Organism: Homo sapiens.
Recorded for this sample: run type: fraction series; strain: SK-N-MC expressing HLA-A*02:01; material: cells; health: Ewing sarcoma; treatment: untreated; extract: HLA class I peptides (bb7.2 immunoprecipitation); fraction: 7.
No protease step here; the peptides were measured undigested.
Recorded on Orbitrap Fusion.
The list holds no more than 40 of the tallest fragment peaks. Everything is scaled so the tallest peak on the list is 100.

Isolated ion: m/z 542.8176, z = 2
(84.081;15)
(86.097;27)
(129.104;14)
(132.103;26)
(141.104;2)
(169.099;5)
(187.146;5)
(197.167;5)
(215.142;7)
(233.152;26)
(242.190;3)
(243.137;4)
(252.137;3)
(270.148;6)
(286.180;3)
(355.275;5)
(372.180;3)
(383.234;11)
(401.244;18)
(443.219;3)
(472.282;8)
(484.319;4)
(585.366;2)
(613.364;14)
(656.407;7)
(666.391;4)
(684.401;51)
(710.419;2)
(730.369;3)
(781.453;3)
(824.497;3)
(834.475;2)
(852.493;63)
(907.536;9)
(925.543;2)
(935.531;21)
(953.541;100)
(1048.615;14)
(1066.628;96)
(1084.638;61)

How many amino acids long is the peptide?
Residues: 10.

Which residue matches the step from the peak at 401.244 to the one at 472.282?
Observed difference: 71.038. Matching residue: alanine (A). Residue mass: 71.037.

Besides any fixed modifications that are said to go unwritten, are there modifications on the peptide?
Modifications to report: none.

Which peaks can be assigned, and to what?
132.103: y1 +I, 233.152: y2 +T, 401.244: y4 +PA, 472.282: y5 +A, 730.369: y7 +EE, 242.190: b2 +KI, 355.275: b3 +I, 484.319: b4 +E, 613.364: b5 +E, 684.401: b6 +A, 781.453: b7 +P, 852.493: b8 +A, 953.541: b9 +T, 215.142: y2-H2O, 286.180: y3-H2O, 383.234: y4-H2O, 666.391: b6-H2O, 834.475: b8-H2O, 935.531: b9-H2O, 585.366: a5, 656.407: a6, 824.497: a8, 925.543: a9, 1084.638: parent, 141.104: internal-AP-CO, 169.099: internal-AP, 243.137: internal-IE, 252.137: internal-PAT-H2O, 270.148: internal-PAT, 372.180: internal-IEE, 443.219: internal-IEEA, 84.081: imm. K-NH3, 86.097: imm. L/I

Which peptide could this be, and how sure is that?
- KIIEEAPATI (prob. 0.99)

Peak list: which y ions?
y1, y2, y4, y5 and y7.